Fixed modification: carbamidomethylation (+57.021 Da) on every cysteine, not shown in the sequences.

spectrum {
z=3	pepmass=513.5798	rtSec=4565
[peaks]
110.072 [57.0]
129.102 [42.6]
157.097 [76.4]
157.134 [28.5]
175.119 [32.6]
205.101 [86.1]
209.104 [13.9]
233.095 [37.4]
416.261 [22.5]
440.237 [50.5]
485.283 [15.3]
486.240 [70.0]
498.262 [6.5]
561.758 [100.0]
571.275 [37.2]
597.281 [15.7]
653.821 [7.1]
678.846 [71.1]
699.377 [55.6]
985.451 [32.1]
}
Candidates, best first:
1. TMLAHGDLEMGHAR (0.99)
Mods: none
Calculated mass: 1537.7130 Da
Precursor error: +3.0 ppm
Intensity explained: 55%
Bonds covered: 7 of 13
Species: Pseudomonas putida
Order taken from the database: T1-M2, G6-E9, G11-A13
Labelled peaks: y1 +R 175.119; y4 +GHA 440.237; y5 +M 571.275; y9 985.451; y10^2+ +H 561.758; y11^2+ +A 597.281; y12^2+ +L 653.821; b2 +TM 233.095; a2 205.101; int. AH 209.104; immonium H 110.072

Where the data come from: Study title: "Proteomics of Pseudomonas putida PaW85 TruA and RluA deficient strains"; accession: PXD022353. Sample from Pseudomonas putida KT2440. The sample was digested using trypsin. Instrument used: LTQ Orbitrap XL.